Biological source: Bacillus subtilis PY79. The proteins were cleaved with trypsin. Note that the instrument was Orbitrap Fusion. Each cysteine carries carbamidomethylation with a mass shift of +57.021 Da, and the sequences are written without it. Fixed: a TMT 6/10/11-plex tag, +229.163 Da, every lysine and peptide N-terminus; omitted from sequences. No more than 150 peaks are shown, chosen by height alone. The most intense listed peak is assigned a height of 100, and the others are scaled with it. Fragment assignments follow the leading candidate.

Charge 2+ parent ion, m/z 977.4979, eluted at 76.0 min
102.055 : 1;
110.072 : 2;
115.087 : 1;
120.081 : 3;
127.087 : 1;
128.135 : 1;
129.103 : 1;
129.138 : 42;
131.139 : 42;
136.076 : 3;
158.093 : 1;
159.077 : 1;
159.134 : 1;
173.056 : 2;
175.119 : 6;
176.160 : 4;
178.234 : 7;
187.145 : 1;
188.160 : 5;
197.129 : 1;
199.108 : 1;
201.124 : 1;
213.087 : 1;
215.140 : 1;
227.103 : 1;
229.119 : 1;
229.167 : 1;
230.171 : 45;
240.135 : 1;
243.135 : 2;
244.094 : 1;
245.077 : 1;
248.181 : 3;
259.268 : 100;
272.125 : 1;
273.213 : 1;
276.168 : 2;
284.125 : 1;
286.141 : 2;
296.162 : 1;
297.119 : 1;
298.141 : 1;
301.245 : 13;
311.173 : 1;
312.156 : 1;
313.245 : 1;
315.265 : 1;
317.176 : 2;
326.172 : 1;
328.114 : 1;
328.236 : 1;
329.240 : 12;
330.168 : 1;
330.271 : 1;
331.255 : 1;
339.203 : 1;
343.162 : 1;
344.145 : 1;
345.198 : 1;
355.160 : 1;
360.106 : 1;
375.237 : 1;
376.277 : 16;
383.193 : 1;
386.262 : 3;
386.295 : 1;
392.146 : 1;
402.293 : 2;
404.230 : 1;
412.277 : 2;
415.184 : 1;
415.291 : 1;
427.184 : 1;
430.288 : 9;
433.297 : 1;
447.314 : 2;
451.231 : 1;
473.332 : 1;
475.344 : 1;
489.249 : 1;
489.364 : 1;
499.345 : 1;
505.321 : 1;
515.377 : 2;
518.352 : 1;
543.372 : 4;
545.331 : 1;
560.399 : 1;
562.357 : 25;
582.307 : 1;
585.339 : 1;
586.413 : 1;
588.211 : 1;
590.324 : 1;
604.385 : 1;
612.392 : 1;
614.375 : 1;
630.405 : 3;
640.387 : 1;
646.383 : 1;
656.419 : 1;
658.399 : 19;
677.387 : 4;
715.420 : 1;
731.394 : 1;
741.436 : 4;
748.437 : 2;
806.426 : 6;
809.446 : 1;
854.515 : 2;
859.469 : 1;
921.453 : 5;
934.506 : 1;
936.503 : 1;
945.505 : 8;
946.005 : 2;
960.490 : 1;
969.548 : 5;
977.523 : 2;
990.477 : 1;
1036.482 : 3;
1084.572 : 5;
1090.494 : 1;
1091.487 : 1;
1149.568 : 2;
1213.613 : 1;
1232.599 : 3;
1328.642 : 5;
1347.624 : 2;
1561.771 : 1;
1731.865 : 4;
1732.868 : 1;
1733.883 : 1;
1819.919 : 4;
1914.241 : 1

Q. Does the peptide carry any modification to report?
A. Yes, the following: oxidation on M5.

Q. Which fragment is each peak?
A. 102.055 imm(E), 128.135 tag reporter, 129.138 tag reporter, 131.139 tag reporter, 230.171 whole tag, 301.245 a1, 312.156 int(TLD-H2O), 329.240 b1, 330.168 int(TLD), 344.145 int(LDD), 360.106 int(DDE), 376.277 y1, 402.293 a2, 412.277 b2-H2O, 430.288 b2, 515.377 a3, 543.372 b3, 545.331 y2-NH3, 562.357 y2, 630.405 a4, 640.387 b4-H2O, 658.399 b4, 677.387 y3, 741.436 b5-CH4SO, 806.426 y4, 854.515 b6-CH4SO, 921.453 y5, 945.505 precursor-CH4SO(2+), 946.005 precursor-CH4SO(2+)+i, 969.548 b7-CH4SO, 1036.482 y6, 1084.572 b8-CH4SO, 1149.568 y7, 1213.613 b9-CH4SO, 1232.599 y8-CH4SO, 1328.642 b10-CH4SO, 1347.624 y9-CH4SO, 1561.771 y11-CH4SO

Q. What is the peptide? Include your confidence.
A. VTLDM[Oxidation]LDDEDWK 0.99